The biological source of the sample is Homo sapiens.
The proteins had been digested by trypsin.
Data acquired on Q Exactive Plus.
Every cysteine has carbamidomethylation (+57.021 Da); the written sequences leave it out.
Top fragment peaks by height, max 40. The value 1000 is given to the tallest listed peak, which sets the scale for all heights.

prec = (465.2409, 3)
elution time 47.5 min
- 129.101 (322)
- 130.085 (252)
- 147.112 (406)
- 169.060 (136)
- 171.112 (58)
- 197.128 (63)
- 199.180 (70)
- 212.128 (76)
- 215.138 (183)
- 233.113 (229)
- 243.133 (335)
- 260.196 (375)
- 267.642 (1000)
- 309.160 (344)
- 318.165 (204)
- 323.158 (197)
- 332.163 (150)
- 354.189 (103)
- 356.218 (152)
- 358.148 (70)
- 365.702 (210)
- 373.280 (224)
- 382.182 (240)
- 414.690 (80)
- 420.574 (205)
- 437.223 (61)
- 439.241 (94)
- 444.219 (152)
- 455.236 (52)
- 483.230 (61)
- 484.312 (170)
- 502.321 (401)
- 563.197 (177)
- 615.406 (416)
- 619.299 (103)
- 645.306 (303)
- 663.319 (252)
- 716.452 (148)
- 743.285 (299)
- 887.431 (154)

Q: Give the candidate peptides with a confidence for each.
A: {"EGGRT(+79.97)PTLEILK": "99%"}

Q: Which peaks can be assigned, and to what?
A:
615.406  y5
147.112  y1
502.321  y4
260.196  y2
129.101  y1-H2O
130.085  y1-NH3
382.182  b4-H2O
373.280  y3
563.197  b5-H2O
484.312  y4-H2O
356.218  int LEI
716.452  y6
169.060  b2-H2O
483.230  b5-H3PO4

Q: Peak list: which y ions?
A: y1, y2, y3, y4, y5 and y6.

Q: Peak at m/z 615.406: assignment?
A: m/z 615.406, ion y5, the last 5 residues (LEILK), charge 1+.